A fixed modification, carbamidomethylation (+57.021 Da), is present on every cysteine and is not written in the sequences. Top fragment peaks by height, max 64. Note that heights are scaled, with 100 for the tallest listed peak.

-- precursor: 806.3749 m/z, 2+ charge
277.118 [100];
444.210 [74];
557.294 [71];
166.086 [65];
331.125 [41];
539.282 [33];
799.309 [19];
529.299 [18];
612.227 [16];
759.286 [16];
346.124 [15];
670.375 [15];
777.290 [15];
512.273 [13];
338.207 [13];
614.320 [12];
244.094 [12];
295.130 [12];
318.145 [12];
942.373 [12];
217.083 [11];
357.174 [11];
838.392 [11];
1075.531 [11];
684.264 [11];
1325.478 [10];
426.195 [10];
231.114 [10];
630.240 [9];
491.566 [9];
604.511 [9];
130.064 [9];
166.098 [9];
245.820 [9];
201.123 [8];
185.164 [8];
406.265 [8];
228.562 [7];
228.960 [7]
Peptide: ISDQLLGTGSESEEF
Confidence in the match: probable
Modified residues: none; Formula: C68H106N16O29; Precursor mass error: +2.5 ppm; Matched intensity: 66%; Bond coverage: 6 of 14; Peptide ends: one end was not made by the enzyme; Order not shown by the fragments: I1-S2, D3-Q4, G7-E13
Assigned peaks: {"166.09": "y1", "201.12": "b2", "217.08": "internal SE", "244.09": "internal DQ", "277.12": "y2-H2O", "295.13": "y2", "331.13": "internal SDQ", "346.12": "internal ESE", "426.20": "b4-H2O", "444.21": "b4", "529.30": "a5", "539.28": "b5-H2O", "557.29": "b5", "670.38": "b6", "942.37": "y9"}

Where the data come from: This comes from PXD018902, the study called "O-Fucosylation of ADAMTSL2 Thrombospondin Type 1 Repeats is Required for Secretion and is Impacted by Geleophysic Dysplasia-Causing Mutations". This one is from Mus musculus. Protein digestion was performed with chymotrypsin. Fragmentation was carried out by HCD, with Q Exactive as the instrument.